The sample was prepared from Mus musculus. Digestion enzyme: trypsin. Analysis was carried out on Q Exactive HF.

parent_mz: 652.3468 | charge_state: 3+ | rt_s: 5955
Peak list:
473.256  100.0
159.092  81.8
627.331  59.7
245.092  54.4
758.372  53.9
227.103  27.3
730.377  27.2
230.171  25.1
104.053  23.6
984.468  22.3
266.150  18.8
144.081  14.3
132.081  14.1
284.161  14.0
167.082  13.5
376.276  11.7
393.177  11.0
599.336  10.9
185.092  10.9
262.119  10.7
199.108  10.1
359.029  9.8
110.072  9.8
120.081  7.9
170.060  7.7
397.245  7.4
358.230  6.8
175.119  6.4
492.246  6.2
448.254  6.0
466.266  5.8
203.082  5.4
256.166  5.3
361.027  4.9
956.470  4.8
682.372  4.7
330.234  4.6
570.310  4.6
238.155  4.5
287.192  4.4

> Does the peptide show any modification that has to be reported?
Reportable modification: yes; a TMT 6/10/11-plex tag on the N-terminus.

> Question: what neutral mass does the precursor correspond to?
Using (m/z − 1.00728) × 3, the mass is 1954.019 Da.

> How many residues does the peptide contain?
Peptide length = 17 residues.

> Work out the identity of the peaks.
m/z 262.119: y2 +WG
m/z 287.192: b1 +(tmt)-G
m/z 358.230: b2 +A
m/z 473.256: b3 +D
m/z 570.310: b4 +P
m/z 627.331: b5 +G
m/z 758.372: b6 +M
m/z 984.468: b8 +PE
m/z 330.234: a2
m/z 599.336: a5
m/z 730.377: a6
m/z 956.470: a8
m/z 167.082: PS-H2O internal
m/z 185.092: PS internal
m/z 199.108: PE-CO internal
m/z 227.103: PE internal
m/z 266.150: PSV-H2O internal
m/z 284.161: PSV internal
m/z 397.245: PSVL internal
m/z 104.053: immonium M
m/z 159.092: immonium W
m/z 230.171: tag ion

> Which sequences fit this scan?
(tmt)-GADPGMPEPSVLSLLWG
Confidence: 99%

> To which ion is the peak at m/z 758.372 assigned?
m/z 758.372 = b6; the first 6 residues (GADPGM), charge 1+.

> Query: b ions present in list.
b1, b2, b3, b4, b5, b6 and b8.

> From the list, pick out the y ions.
y2.

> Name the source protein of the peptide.
Mitochondrial import receptor subunit TOM7 homolog (Tomm7, Q9D173), residues 39 to 55.